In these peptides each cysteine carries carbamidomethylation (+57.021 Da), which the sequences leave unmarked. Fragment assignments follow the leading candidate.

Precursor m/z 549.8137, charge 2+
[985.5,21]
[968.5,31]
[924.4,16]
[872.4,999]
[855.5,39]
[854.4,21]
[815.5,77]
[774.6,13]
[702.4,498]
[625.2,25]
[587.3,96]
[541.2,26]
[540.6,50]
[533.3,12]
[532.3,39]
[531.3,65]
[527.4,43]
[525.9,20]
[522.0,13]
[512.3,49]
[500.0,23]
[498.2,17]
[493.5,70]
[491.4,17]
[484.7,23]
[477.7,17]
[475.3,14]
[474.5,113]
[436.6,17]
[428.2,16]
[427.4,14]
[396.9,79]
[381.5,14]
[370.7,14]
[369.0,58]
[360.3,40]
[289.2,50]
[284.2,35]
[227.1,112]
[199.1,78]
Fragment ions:
289.2: y2 +NR
360.3: y3 +A
474.5: y4 +N
587.3: y5 +L
702.4: y6 +D
815.5: y7 +I
872.4: y8 +G
985.5: y9 +I
493.5: y9(2+)
227.1: b2 +II
284.2: b3 +G
512.3: b5 +ID
854.4: y8-H2O
855.5: y8-NH3
968.5: y9-NH3
199.1: a2
475.3: y4 M+1
Top candidate: IIGIDLNANR (99%)
Molecular formula: C47H83N15O15
Precursor error: -5.9 ppm
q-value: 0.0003
Neutral mass: 1097.613 Da

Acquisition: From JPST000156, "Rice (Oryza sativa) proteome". organism=Oryza sativa. Conditions of this sample: material: undifferentiated cultured cells; extract: tryptic digest; fraction: IEF fraction 1. Enzyme: trypsin. The instrument was LTQ Orbitrap. Fragment tolerance: 0.5 m/z.